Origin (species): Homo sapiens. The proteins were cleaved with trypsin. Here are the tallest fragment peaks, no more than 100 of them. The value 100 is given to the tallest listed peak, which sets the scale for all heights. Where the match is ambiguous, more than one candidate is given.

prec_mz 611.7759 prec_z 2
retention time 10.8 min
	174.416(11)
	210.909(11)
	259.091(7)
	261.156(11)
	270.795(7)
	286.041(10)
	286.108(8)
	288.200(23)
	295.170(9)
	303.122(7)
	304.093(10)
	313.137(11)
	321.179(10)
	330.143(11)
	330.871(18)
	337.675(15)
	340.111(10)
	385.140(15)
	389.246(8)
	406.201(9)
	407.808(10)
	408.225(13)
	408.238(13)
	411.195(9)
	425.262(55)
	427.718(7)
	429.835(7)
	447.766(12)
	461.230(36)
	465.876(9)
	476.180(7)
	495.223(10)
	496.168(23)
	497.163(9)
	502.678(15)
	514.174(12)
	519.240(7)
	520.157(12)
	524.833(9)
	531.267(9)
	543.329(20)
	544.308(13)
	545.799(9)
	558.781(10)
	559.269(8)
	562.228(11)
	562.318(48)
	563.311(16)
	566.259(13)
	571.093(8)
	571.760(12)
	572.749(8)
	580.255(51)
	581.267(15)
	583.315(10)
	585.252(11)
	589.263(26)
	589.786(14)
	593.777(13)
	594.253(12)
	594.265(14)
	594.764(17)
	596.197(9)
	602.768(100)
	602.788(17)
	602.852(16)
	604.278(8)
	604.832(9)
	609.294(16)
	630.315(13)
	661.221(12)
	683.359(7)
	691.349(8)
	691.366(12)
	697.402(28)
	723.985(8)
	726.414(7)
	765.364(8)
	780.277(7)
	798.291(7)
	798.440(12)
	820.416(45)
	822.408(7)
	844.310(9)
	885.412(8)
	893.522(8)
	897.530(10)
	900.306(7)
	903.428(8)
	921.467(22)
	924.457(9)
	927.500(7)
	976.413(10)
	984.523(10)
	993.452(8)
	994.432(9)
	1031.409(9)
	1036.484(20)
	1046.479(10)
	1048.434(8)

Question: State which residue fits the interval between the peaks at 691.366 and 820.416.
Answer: A gap of 129.050 fits glutamate (E), residue mass 129.043.

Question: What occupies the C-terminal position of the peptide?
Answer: Residue: arginine (R).

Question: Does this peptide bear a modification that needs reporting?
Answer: Affirmative: carbamidomethylation on the N-terminus.

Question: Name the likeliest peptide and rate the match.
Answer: [+57.0215]-EDTEEHHLR
Match probability: 85%

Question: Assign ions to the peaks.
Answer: 288.200 y2, 337.675 y5-NH3 2+, 385.140 b3-H2O, 408.238 y3-NH3, 425.262 y3, 461.230 y7 2+, 514.174 b4-H2O, 544.308 y4-H2O, 562.318 y4, 602.768 precursor-H2O 2+, 661.221 b5, 691.366 y5, 780.277 b6-H2O, 798.291 b6, 820.416 y6, 903.428 y7-H2O, 921.467 y7, 1036.484 y8, 1048.434 b8